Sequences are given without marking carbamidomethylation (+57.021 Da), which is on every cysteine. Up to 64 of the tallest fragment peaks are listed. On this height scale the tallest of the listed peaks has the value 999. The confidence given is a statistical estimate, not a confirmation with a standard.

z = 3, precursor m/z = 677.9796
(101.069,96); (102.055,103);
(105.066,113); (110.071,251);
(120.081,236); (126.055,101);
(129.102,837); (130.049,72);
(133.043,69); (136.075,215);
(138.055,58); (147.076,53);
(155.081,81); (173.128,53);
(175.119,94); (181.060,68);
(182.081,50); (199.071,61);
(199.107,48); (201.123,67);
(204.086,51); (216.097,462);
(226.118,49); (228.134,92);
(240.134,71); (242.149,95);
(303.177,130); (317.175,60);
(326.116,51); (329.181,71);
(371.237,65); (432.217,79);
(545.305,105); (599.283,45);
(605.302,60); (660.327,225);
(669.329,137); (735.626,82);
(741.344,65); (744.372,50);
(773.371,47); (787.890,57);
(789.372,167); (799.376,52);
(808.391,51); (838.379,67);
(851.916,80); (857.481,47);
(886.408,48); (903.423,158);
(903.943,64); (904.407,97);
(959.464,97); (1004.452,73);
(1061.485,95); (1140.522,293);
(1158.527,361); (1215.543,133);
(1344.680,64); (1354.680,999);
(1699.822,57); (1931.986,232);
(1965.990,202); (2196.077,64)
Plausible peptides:
1) SQLQDASSGPGTNEDLEQR, 99%
Mass error: +1.4 ppm; Explained intensity: 32%; Cleavages seen: 13 of 18; Taxon: Mus musculus; Order taken from the database: S1-Q2, Q4-S8
What each peak is:
216.097: b2
1158.527: y10
1140.522: y10-18
660.327: y5
789.372: y6
903.423: y7
1215.543: y11
303.177: y2
545.305: y4
102.055: immonium E
1061.485: y9
175.119: y1
432.217: y3
1004.452: y8
329.181: b3
199.071: b2-17
599.283: y11-18^2

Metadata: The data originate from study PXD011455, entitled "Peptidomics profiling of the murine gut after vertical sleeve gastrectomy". The material is from Mus musculus. Sample details: extract: 80% acetonitrile supernatant, HLB solid phase extraction, reduced and alkylated peptides. Keep in mind that nobody digested this sample with a protease before measuring it. Run on Q Exactive.